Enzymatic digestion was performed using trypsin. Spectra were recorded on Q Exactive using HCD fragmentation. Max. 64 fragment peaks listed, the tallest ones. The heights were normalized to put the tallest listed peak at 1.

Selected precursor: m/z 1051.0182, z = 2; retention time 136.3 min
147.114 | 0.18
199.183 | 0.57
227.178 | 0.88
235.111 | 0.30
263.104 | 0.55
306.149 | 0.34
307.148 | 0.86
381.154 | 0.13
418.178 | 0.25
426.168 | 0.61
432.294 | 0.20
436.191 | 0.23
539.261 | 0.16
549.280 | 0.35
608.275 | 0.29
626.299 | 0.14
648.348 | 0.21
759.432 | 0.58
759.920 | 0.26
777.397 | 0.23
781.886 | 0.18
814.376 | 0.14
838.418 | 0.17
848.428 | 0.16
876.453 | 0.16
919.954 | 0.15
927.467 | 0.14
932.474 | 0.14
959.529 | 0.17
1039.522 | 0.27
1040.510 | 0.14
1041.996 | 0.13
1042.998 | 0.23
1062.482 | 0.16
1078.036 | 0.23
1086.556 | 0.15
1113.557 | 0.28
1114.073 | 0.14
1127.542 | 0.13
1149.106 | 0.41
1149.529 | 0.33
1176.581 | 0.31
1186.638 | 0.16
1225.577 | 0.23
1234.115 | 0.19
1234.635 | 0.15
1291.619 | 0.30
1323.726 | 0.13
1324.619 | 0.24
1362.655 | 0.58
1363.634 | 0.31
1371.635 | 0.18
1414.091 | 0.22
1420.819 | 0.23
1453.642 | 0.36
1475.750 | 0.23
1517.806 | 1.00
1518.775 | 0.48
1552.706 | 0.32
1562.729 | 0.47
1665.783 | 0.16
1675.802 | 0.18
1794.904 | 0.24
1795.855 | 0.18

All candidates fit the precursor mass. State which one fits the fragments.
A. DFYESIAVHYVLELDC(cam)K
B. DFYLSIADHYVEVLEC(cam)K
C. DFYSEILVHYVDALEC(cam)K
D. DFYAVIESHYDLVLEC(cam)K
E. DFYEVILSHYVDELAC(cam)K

B, that is, DFYLSIADHYVEVLEC(cam)K. Matched b and y ions: 12 for A, 23 for B, 10 for C, 17 for D and 6 for E.

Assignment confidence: 0.99
Annotated peaks:
mz,ion
147.114,y1
235.111,a2
263.104,b2
307.148,y2
418.178,y3-H2O
426.168,b3
436.191,y3
539.261,b4
549.280,y4
608.275,b5-H2O
626.299,b5
648.348,y5
777.397,y6
781.886,y13^2
838.418,y14^2
876.453,y7
919.954,y15^2
1039.522,y8
1041.996,precursor-H2O^2
1062.482,b9
1176.581,y9
1225.577,b10
1291.619,y10
1324.619,b11
1362.655,y11
1453.642,b12
1475.750,y12
1552.706,b13
1562.729,y13
1665.783,b14
1794.904,b15